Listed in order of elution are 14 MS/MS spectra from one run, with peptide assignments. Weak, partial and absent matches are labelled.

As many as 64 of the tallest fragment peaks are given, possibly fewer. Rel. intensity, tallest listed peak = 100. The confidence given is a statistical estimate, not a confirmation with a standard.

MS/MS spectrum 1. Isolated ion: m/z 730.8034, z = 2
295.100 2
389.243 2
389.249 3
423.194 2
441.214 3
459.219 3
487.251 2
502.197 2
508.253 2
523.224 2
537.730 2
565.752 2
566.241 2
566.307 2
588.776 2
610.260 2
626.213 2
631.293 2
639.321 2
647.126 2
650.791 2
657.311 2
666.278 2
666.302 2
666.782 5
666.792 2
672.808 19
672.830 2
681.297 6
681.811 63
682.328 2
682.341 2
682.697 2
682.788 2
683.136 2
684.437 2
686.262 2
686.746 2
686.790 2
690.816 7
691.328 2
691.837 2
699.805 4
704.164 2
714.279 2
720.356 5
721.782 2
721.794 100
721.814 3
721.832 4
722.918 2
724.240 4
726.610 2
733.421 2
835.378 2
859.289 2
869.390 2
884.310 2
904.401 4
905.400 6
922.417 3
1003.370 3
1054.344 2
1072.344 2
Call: EGGSKS[+79.9663]DSEDITR
Confidence in the match: moderate
Other candidates: EGGS[+79.9663]KSDSEDITR - very weak
These differ only in where the modification sits.
Source protein: Homeobox protein Meis1 (MEIS1, O00470)
What each peak is for the first candidate: y3 = 389.249, b5 = 459.219, y4-NH3 = 487.251, y11-H3PO4++ = 588.776, b6 = 626.213, y12++ = 666.278, precursor-H3PO4++ = 681.811, y6 = 720.356, precursor-H2O++ = 721.794, y7 = 835.378, y8-H3PO4 = 904.401, b10 = 1072.344

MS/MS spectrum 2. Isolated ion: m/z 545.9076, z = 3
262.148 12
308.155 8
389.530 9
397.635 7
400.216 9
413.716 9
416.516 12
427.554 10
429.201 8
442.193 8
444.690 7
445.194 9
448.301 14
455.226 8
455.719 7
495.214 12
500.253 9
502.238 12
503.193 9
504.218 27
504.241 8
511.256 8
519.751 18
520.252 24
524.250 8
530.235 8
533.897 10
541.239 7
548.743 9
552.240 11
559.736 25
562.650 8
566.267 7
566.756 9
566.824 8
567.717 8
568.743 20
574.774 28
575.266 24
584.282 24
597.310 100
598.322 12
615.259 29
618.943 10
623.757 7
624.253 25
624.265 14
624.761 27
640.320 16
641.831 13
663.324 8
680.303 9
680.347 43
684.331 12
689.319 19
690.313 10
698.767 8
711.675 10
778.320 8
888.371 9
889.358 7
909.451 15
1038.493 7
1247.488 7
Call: EEIQETQT[+79.9663]PTHSR
Confidence in the match: very strong
Other candidates: nothing close
Chemical formula: C63H103N20O29P
Source protein: MKI67 FHA domain-interacting nucleolar phosphoprotein (NIFK, Q9BYG3)
What each peak is: y2 = 262.148, y7-H2O++ = 444.690, y8-H3PO4++ = 455.226, y8-H2O++ = 495.214, y4 = 500.253, y8++ = 504.218, y9-H3PO4++ = 519.751, y9-H2O++ = 559.736, y9++ = 568.743, y5 = 597.310, y10-H2O++ = 623.757, y10-NH3++ = 624.253, y11-H3PO4++ = 640.320, y11-H2O++ = 680.303, y6-H3PO4 = 680.347, y11++ = 689.319, y6 = 778.320, y7-H2O = 888.371, y7-NH3 = 889.358, y8-H3PO4 = 909.451, b9-H3PO4 = 1038.493, y10-NH3 = 1247.488

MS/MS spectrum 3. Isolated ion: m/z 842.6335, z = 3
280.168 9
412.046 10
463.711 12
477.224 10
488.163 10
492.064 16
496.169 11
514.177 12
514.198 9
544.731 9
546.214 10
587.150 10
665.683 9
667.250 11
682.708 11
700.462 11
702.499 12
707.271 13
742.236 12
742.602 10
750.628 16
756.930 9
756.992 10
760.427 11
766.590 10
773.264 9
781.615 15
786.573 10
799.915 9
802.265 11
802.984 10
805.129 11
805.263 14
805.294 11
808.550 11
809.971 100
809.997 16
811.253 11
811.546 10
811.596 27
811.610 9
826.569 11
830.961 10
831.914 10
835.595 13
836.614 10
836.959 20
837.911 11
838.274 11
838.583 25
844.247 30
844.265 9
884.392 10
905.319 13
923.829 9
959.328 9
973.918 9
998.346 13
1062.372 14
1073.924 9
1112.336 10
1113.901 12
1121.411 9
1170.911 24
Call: GEDTEMQNDSFHS[+79.9663]DS[+79.9663]HMDRK
Confidence in the match: very weak
Other candidates: GEDTEMQNDS[+79.9663]FHSDS[+79.9663]HMDRK - very weak; GEDTEMQNDS[+79.9663]FHS[+79.9663]DSHMDRK - very weak
These differ only in where the modification sits.
What each peak is for the first candidate: b5-H2O = 514.177, b7-H2O = 773.264, y12-H2O++ = 802.265, precursor-H3PO4+++ = 809.971, precursor-H2O+++ = 836.614, precursor-NH3+++ = 836.959, b8 = 905.319, y14-NH3++ = 923.829, y16++ = 1062.372, b18++ = 1112.336, y18-H3PO4++ = 1121.411

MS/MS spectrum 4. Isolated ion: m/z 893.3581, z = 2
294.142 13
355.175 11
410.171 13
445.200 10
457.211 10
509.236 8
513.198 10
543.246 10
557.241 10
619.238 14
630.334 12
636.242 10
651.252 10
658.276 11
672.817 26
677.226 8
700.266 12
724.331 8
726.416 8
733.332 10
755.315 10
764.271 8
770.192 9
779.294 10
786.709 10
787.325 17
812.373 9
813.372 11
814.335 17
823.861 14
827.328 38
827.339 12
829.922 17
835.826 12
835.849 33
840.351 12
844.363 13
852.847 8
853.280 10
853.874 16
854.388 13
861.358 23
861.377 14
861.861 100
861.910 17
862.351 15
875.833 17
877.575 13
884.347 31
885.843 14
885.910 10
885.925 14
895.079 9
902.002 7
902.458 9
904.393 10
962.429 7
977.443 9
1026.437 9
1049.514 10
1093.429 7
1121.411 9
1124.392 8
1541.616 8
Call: DQREEELGEY[+79.9663]YM[+15.9949]K
Confidence in the match: strong
Other candidates: nothing close
Chemical formula: C72H109N18O31PS
Source protein: Transcription elongation factor SPT5 (SUPT5H, O00267)
What each peak is: y2 = 294.142, y3 = 457.211, y4-CH4SO = 636.242, b5 = 658.276, b6 = 787.325, y12-NH3++ = 827.328, y12++ = 835.849, precursor-H3PO4++ = 844.363, precursor-CH4SO++ = 861.358, precursor-H2O++ = 884.347

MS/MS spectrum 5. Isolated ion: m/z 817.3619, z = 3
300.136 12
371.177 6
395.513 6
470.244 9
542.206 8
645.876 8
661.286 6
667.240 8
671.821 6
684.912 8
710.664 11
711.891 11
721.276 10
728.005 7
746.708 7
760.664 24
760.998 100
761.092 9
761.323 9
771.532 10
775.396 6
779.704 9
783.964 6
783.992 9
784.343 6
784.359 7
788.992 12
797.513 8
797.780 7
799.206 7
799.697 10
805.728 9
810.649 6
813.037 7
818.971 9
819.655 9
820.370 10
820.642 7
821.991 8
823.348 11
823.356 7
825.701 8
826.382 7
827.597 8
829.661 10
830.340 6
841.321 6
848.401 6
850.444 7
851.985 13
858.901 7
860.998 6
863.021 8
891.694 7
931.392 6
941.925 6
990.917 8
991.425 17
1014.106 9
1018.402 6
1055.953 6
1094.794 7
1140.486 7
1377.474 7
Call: AVPMAPAPAS[+79.9663]PGSSNDSSARSQER
Confidence in the match: very weak
Other candidates: AVPMAPAPASPGSSNDSSARS[+79.9663]QER - very weak; AVPMAPAPASPGSSNDS[+79.9663]SARSQER - very weak; AVPMAPAPASPGSSNDSS[+79.9663]ARSQER - very weak
These differ only in where the modification sits.
What each peak is for the first candidate: b5 = 470.244, y22+++ = 760.664, y19-H3PO4++ = 941.925, y19++ = 990.917, y19++ isotope = 991.425, y22++ = 1140.486

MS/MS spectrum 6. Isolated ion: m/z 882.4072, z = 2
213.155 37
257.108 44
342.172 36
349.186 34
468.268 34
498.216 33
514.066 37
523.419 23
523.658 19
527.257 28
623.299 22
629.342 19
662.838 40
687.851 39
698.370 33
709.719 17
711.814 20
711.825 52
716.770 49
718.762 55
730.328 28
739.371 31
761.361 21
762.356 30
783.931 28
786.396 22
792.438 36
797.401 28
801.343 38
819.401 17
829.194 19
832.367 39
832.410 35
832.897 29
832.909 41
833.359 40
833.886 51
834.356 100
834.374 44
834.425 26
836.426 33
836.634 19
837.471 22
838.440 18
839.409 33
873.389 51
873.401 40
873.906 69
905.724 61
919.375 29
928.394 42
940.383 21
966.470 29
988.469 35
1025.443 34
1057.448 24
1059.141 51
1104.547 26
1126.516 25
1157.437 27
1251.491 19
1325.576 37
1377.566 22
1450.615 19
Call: QNVPSGGPVPSPQTY[+79.9663]R
Confidence in the match: weak
Other candidates: QNVPSGGPVPS[+79.9663]PQTYR - very weak; QNVPSGGPVPSPQT[+79.9663]YR - very weak
These differ only in where the modification sits.
Source protein: Protein PRRC2B (PRRC2B, Q5JSZ5)
What each peak is for the first candidate: b3 = 342.172, y13++ = 711.825, y14++ = 761.361, b9-NH3 = 819.401, b9 = 836.426, precursor-H2O++ = 873.401, precursor-NH3++ = 873.906, y7 = 928.394, y12 = 1325.576

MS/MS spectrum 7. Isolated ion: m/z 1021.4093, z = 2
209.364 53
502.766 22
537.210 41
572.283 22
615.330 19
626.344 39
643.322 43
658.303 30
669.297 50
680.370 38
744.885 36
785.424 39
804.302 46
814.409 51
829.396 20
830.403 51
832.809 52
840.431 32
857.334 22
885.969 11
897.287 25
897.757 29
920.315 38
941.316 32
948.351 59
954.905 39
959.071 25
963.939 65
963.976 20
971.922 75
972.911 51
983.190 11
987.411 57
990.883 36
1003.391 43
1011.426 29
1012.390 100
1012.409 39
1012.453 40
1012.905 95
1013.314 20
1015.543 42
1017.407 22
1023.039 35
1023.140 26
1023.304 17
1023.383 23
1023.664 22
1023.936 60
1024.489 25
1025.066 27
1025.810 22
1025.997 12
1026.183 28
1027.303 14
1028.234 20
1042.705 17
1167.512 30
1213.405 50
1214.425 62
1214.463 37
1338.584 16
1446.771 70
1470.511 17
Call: YTIGHAWTTDY[+79.9663]GC[+57.0215]SDSK
Confidence in the match: strong
Other candidates: nothing close
Chemical formula: C85H121N22O33PS
Source protein: Prolyl endopeptidase (PREP, P48147)
What each peak is: b5 = 572.283, b6 = 643.322, y13++ = 804.302, b7 = 829.396, y14++ = 832.809, b16++ = 948.351, precursor-H2O++ = 1012.390, precursor-NH3++ = 1012.905, y10 = 1213.405, y12 = 1470.511

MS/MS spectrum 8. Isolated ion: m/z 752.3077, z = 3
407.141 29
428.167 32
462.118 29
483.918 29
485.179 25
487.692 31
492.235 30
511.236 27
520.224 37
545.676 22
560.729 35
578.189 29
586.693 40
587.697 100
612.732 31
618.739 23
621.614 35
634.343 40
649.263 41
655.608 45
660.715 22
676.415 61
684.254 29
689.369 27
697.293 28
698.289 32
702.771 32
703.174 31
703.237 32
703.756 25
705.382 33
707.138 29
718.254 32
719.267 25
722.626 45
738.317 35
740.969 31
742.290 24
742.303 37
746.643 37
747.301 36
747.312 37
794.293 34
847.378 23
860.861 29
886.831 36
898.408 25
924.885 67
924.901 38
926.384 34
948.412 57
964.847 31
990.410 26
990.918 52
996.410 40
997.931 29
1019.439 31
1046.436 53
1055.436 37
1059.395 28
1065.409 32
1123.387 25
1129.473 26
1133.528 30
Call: M[+15.9949]QMLEDEDDLAY[+79.9663]AETEKK
Confidence in the match: moderate
Other candidates: MQM[+15.9949]LEDEDDLAY[+79.9663]AETEKK - very weak
These differ only in where the modification sits.
Source protein: Cytoplasmic dynein 1 heavy chain 1 (DYNC1H1, Q14204)
What each peak is for the first candidate: b3 = 407.141, b4 = 520.224, y5 = 634.343, b5 = 649.263, y6 = 705.382, precursor-NH3+++ = 746.643, y15++ = 924.901, y7 = 948.412, y16++ = 990.410, y16++ isotope = 990.918, y8 = 1019.439, b9-CH4SO = 1059.395, b9 = 1123.387

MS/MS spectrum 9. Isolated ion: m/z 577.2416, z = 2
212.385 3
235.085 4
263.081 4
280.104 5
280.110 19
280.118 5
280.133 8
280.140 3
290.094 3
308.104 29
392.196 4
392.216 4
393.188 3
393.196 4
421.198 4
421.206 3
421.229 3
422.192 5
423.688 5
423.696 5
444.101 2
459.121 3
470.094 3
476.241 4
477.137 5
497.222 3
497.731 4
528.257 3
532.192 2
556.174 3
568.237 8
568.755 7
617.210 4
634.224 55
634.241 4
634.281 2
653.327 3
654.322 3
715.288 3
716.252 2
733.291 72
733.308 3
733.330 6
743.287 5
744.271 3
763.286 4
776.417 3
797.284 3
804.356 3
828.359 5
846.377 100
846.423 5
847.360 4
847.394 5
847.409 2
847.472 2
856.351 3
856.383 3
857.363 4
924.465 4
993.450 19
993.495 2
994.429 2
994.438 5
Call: C[+57.0215]FLVY[+79.9663]SER
Confidence in the match: very strong
Other candidates: nothing close
Chemical formula: C48H73N12O17PS
Source protein: Ribonucleoprotein PTB-binding 1 (RAVER1, Q8IY67)
What each peak is: a2 = 280.110, b2-H2O = 290.094, b2 = 308.104, a3 = 393.196, b3 = 421.198, y6++ = 423.688, y7++ = 497.222, precursor-H3PO4++ = 528.257, precursor-H2O++ = 568.237, y4 = 634.224, y5-H2O = 715.288, y5-NH3 = 716.252, y5 = 733.291, b5 = 763.286, y6-H2O = 828.359, y6 = 846.377, y7 = 993.450

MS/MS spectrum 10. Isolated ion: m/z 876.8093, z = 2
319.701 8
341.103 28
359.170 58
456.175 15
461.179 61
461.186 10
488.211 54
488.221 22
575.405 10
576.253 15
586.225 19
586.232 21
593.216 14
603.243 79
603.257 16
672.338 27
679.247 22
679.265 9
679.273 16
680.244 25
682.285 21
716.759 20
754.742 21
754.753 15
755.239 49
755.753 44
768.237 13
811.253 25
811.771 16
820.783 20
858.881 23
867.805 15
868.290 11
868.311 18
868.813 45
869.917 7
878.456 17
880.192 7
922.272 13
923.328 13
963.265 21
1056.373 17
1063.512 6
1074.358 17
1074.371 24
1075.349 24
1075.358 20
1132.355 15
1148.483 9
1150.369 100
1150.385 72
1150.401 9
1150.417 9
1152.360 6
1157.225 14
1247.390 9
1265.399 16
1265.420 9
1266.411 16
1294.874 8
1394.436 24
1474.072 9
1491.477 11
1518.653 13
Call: LMNEDPMY[+79.9663]SMY[+79.9663]AK
Confidence in the match: very strong
Other candidates: nothing close
Chemical formula: C69H107N15O28P2S3
Source protein: Signal transducing adapter molecule 1 (STAM, Q92783)
What each peak is: b3 = 359.170, y3 = 461.179, b4 = 488.221, b5-NH3 = 586.225, b5 = 603.243, y5 = 679.247, b6-H2O = 682.285, y11++ = 754.742, y12-H2O++ = 811.253, precursor-H2O++ = 867.805, precursor-NH3++ = 868.290, precursor-H2O++ isotope = 868.311, y6 = 922.272, b8-H2O = 1056.373, b8 = 1074.371, y8-H2O = 1132.355, y8 = 1150.369, y9-H2O = 1247.390, y9 = 1265.399, y9 isotope = 1266.411, y10 = 1394.436, y11-NH3 = 1491.477

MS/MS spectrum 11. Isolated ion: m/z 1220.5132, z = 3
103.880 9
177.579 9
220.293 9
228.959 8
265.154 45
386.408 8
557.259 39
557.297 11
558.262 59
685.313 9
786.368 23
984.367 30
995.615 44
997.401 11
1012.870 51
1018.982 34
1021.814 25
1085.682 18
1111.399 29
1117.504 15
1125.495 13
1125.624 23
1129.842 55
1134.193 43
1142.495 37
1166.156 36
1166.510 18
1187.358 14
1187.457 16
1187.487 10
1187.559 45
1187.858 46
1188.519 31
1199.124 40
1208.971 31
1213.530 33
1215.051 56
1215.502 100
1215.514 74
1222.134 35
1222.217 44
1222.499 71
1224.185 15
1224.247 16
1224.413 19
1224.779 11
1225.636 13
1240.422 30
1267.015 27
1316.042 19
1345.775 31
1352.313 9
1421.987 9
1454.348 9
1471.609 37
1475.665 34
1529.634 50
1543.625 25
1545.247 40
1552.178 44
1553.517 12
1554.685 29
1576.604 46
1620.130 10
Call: QLHLEGASLELS[+79.9663]DDDTESKTS[+79.9663]DVNETQPPQSE
Confidence in the match: very weak
Other candidates: QLHLEGASLELSDDDTES[+79.9663]KTS[+79.9663]DVNETQPPQSE - very weak; QLHLEGAS[+79.9663]LELSDDDTESKTS[+79.9663]DVNETQPPQSE - very weak; QLHLEGASLELSDDDT[+79.9663]ESKTS[+79.9663]DVNETQPPQSE - very weak
These differ only in where the modification sits.
What each peak is for the first candidate: y5 = 557.259, y6 = 685.313, y7 = 786.368, b20++ = 1125.495, precursor-H3PO4+++ = 1187.858, b21++ = 1208.971, b23++ = 1316.042, b27-NH3++ = 1543.625

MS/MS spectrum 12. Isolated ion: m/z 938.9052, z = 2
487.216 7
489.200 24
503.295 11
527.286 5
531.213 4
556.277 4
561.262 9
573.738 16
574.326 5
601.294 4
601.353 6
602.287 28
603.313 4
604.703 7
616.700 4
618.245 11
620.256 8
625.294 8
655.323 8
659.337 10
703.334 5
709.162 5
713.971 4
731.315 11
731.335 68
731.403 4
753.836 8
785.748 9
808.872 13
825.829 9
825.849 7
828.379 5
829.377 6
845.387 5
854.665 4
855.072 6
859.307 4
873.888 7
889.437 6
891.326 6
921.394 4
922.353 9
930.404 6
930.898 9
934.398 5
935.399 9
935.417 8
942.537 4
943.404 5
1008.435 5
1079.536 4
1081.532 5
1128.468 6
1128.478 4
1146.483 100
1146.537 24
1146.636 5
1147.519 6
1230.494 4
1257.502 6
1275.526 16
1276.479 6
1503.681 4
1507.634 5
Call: MELDLEPDTSY[+79.9663]GGTLR
Confidence in the match: moderate
Other candidates: MELDLEPDTS[+79.9663]YGGTLR - very weak
These differ only in where the modification sits.
Source protein: PABIR family member 2 (PABIR2, Q7Z309)
What each peak is for the first candidate: b4 = 489.200, y5 = 503.295, y10++ = 573.738, b5 = 602.287, a6 = 703.334, b6 = 731.335, y14++ = 808.872, b7 = 828.379, precursor-NH3++ = 930.404, precursor-NH3++ isotope = 930.898, y8 = 934.398, b8 = 943.404, y10-H2O = 1128.468, y10 = 1146.483, y11-H2O = 1257.502, y11 = 1275.526

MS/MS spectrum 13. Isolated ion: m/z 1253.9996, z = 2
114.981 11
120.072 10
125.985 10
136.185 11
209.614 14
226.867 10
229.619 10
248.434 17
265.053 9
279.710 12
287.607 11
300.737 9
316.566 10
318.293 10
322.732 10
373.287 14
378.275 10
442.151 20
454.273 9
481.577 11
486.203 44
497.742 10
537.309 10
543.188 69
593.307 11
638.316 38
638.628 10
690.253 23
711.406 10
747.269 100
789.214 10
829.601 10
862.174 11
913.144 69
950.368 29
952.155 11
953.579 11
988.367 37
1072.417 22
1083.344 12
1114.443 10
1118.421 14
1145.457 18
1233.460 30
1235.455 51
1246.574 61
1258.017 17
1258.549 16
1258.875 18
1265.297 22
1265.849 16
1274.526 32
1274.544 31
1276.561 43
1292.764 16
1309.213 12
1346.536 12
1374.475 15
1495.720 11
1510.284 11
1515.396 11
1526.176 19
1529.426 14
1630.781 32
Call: EGNEMEGEELDPLDAY[+79.9663]MEEVK
Confidence in the match: weak
Other candidates: GTFHC[+57.0215]DVC[+57.0215]MFTSSRMS[+79.9663]SFNR - very weak
The fragments do not clearly separate these candidates.
What each peak is for the first candidate: b5-H2O = 543.188, b6 = 690.253, b7 = 747.269, b10 = 1118.421, b11 = 1233.460, y10 = 1274.544

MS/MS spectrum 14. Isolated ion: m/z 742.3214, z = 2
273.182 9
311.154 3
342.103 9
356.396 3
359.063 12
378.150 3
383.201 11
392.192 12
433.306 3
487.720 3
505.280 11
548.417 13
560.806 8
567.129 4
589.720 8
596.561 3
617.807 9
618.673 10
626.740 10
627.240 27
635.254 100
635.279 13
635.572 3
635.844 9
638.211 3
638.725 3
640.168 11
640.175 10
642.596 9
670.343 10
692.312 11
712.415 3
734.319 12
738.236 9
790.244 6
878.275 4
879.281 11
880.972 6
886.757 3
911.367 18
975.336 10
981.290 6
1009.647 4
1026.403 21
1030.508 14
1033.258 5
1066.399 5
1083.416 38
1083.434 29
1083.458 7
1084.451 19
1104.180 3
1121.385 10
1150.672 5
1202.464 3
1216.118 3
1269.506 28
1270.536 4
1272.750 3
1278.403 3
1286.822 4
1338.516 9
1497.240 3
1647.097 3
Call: TLWGDY[+79.9663]YINMK
Confidence in the match: weak
Other candidates: TLWGDYY[+79.9663]INMK - weak
These differ only in where the modification sits.
Source protein: Elongation factor-like GTPase 1 (EFL1, Q7Z2Z2)
What each peak is for the first candidate: b3-H2O = 383.201, y3 = 392.192, y4 = 505.280, y9-NH3++ = 626.740, y9++ = 635.254, y6 = 911.367, y7 = 1026.403, y8-NH3 = 1066.399, y8 = 1083.416, y9 = 1269.506

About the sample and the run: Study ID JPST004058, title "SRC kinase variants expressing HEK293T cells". Biological source: Homo sapiens. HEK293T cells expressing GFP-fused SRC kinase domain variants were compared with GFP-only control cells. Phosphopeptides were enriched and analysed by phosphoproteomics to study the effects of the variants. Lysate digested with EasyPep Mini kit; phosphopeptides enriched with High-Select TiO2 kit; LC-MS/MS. Recorded for this sample: strain: HEK293T; material: cell lysate; extract: TiO2 phosphopeptide enrichment. Protease used: trypsin.